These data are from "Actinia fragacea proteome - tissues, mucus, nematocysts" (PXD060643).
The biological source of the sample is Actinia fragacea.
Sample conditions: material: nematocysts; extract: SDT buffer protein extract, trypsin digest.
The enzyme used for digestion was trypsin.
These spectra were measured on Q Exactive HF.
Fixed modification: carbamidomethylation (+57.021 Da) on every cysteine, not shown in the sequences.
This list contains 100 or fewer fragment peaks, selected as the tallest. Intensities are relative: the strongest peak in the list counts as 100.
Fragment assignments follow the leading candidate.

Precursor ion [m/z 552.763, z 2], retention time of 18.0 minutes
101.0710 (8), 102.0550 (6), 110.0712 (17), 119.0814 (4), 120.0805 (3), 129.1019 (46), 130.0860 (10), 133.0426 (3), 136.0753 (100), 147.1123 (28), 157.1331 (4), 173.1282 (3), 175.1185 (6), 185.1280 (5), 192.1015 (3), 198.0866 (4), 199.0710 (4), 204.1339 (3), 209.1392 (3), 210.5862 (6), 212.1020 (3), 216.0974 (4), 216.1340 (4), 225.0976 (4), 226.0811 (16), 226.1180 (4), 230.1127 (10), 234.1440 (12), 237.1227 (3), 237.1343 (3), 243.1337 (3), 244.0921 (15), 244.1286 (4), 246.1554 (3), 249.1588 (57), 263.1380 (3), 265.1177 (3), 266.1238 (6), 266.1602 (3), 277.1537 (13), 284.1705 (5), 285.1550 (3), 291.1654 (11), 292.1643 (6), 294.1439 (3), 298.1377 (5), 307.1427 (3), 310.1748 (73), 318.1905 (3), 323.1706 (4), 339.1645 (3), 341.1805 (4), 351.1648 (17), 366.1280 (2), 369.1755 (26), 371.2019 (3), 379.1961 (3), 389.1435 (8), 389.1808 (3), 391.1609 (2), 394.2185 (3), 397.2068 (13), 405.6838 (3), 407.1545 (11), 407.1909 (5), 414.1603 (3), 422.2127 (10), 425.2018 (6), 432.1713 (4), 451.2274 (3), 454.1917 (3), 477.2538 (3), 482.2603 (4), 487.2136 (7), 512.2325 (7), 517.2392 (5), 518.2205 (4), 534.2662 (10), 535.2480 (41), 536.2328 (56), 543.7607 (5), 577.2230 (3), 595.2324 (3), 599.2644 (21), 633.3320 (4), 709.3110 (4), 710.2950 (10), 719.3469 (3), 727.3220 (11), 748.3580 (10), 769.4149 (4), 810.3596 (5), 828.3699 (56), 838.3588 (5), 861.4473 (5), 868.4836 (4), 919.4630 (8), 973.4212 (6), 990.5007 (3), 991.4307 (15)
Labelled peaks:
  147.1123 y(1) +K
  234.1440 y(2) +S
  397.2068 y(3) +Y
  512.2325 y(4) +D
  599.2644 y(5) +S
  727.3220 y(6) +Q
  828.3699 y(7) +T
  991.4307 y(8) +Y
  277.1537 b(2) +LY
  129.1019 y(1)-H2O
  130.0860 y(1)-NH3
  216.1340 y(2)-H2O
  379.1961 y(3)-H2O
  709.3110 y(6)-H2O
  710.2950 y(6)-NH3
  810.3596 y(7)-H2O
  405.6838 y(7)-H2O²⁺
  973.4212 y(8)-H2O
  487.2136 y(8)-H2O²⁺
  249.1588 a(2)
  543.7607 precursor-H2O²⁺
  366.1280 internal-SDY
  432.1713 internal-TQSD
  101.0710 immonium Q
  136.0753 immonium Y
First choice: LYTQSDYSK
Posterior probability: 99%
Next best: nothing close
Mods: none
Chemical formula: C49H73N11O18
Theoretical neutral mass: 1103.5135 Da
Backbone bonds with an ion: 8 of 8
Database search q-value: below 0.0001
Precursor neutral mass: 1103.511 Da